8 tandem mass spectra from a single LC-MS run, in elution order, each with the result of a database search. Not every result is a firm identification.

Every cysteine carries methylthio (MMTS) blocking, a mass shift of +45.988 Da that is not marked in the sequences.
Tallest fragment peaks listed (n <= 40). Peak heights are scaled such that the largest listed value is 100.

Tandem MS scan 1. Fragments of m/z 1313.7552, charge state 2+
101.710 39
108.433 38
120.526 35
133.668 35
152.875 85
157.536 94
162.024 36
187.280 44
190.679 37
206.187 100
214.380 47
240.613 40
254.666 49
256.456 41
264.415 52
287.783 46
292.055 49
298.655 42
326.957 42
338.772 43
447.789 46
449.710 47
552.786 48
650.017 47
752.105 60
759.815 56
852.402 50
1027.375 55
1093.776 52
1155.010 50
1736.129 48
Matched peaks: no assignments
Match: unidentified
Observed mass: 2625.496 Da

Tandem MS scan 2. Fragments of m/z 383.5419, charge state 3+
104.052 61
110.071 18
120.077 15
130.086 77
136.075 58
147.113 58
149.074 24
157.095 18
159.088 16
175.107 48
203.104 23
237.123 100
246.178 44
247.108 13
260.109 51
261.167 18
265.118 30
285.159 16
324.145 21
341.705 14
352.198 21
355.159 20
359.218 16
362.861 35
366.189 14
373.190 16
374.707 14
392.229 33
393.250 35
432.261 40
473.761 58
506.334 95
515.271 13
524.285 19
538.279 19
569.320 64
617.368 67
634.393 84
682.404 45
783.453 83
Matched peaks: no assignments
Match: unassigned
Observed mass: 1147.604 Da

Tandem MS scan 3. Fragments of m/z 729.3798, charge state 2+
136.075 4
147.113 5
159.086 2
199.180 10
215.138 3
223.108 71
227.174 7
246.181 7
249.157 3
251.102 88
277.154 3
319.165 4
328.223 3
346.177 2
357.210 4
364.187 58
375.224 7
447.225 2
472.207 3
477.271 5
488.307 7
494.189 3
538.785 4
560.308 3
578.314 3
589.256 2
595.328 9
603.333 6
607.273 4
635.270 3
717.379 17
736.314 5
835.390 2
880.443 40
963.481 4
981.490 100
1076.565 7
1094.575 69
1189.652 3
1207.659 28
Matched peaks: y1 +K = 147.113 | y3 +DL = 375.224 | y9 = 981.490 | y10 +I = 1094.575 | y11 +I = 1207.659 | b2 +SY = 251.102 | b3 +I = 364.187 | b4 +I = 477.271 | y3-H2O = 357.210 | y9-H2O = 963.481 | y10-H2O = 1076.565 | y10-H2O^2 = 538.785 | y11-H2O = 1189.652 | y11-H2O^2 = 595.328 | b3-H2O = 346.177 | a2 = 223.108 | internal II-CO = 199.180 | internal II = 227.174 | internal YI = 277.154 | imm(Y) = 136.075
Match: SYIIALSGYDDLK (90%)
Mods: none
Error: +0.1 ppm
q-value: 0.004
Observed mass: 1456.745 Da
Residues the ladder does not order: S1-Y2, A5-D10, D11-L12

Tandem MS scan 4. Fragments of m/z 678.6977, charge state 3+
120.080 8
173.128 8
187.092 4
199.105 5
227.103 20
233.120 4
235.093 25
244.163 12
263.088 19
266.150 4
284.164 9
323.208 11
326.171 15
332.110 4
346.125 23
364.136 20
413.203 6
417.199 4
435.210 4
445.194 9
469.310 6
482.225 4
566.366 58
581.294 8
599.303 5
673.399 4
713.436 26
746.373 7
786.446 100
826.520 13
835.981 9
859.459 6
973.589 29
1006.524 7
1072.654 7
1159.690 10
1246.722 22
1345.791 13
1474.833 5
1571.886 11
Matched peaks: no assignments
Match: none found
Observed mass: 2033.071 Da

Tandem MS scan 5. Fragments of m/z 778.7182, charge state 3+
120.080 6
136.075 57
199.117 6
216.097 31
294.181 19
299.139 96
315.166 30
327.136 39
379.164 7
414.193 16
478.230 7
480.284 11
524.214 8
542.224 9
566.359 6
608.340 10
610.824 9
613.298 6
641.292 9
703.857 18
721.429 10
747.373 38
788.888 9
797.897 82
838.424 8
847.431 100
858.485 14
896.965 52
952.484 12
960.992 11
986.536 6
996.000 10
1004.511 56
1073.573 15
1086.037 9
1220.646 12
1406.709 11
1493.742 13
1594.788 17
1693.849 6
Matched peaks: no assignments
Match: unidentified
Observed mass: 2333.133 Da

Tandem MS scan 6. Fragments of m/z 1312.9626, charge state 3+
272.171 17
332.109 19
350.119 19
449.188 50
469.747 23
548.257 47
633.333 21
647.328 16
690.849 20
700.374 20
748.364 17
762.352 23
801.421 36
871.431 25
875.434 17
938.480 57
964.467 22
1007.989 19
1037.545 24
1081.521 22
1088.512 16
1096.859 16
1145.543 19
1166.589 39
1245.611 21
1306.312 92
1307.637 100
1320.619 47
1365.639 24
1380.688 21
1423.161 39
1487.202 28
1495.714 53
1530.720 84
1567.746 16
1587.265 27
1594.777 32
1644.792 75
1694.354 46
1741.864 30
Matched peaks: no assignments
Match: unidentified
Observed mass: 3935.866 Da
Seems to contain ions of: VTCVVVDISKDDPEVQFSWFVDDVEVHTAQTQPR (3+, m/z 1312.29): y2 = 272.171 | b3 = 350.119 | b4 = 449.188 | b5 = 548.257 | b6 = 647.328 | y6 = 700.374 | b7 = 762.352 | y7 = 801.421 | b8 = 875.434 | y8 = 938.480 | y9 = 1037.545 | y10 = 1166.589 | b12 = 1320.619 | y12 = 1380.688 | y13 = 1495.714 | y14 = 1594.777

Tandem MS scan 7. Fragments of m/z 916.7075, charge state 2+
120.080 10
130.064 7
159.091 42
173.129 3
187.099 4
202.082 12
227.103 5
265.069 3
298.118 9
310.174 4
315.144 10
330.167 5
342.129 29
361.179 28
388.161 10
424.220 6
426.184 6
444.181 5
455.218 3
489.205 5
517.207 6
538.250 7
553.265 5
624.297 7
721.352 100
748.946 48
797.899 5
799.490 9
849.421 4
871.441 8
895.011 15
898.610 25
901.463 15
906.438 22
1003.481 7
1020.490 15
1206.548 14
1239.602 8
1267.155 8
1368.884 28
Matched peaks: no assignments
Match: unknown
Observed mass: 1831.400 Da

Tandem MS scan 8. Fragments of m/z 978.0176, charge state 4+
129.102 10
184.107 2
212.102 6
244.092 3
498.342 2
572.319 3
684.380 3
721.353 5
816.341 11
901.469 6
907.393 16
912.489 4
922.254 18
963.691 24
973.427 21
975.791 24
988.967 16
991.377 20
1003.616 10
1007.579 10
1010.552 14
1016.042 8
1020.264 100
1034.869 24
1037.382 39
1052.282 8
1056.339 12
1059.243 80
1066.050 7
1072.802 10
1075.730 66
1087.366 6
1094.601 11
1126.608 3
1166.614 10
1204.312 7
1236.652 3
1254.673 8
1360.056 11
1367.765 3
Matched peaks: no assignments
Match: no peptide assigned
Observed mass: 3908.041 Da

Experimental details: Origin (species): Paramecium triaurelia. The study asks how germline-specific scnRNAs are selected during programmed DNA elimination in Paramecium and identifies Gtsf1 as a Ptiwi09 partner. For the proteomics, 3xFLAG-Ptiwi09-expressing cells and non-transformed control cells near the onset of autogamy were used for anti-FLAG immunoprecipitation. Co-purified proteins were compared by label-free MS: four Ptiwi09 IP replicates against two control IP replicates. The sample: strain: 51; material: whole cells; time: about 1.5 h before onset of autogamy; extract: anti-FLAG immunoprecipitation. The digestion used trypsin. The experiment used LTQ Orbitrap Elite as its mass spectrometer.